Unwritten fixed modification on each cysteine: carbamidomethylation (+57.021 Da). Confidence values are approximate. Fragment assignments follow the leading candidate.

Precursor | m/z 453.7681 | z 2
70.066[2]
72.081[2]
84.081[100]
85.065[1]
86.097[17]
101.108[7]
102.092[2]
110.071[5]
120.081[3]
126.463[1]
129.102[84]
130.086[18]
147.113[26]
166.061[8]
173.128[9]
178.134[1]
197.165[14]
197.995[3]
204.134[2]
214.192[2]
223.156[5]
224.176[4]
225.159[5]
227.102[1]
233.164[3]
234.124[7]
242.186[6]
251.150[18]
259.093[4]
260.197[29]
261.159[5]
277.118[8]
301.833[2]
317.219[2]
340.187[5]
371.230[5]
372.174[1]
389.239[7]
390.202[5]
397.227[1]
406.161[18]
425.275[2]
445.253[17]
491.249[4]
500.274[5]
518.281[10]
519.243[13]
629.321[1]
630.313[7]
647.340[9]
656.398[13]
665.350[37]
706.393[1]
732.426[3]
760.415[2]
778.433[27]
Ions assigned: imm(K-NH3) at 84.081, imm(L/I) at 86.097, a1 at 101.108, imm(F) at 120.081, y1-H2O at 129.102, y1-NH3 at 130.086, y1 at 147.113, a2 at 214.192, b2-H2O at 224.176, b2-NH3 at 225.159, internal LF-CO at 233.164, b2 at 242.186, internal EE at 259.093, y2 at 260.197, internal LF at 261.159, internal FE at 277.118, y3-H2O at 371.230, internal EEI at 372.174, y3 at 389.239, internal LFE at 390.202, internal FEE at 406.161, p-NH3^2+ at 445.253, y4-H2O at 500.274, y4 at 518.281, internal LFEE at 519.243, b5-NH3 at 630.313, b5 at 647.340, y5 at 665.350, y6 at 778.433
Match: KLFEEIK - 99%
PTMs: none
Calculated monoisotopic mass: 905.5222 Da
Precursor error: -0.6 ppm
Bonds covered: 6 of 6
Protein: Adenosine 5'-monophosphoramidase HNT1 (SMACR_05912, A0A8S9A0D2)
Location: 140-146
Protein's organism: Sordaria macrospora
Order not shown by the fragments: none

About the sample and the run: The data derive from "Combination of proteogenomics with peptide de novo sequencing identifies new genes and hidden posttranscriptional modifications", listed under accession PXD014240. The sample was obtained from Sordaria macrospora. Enzyme: trypsin.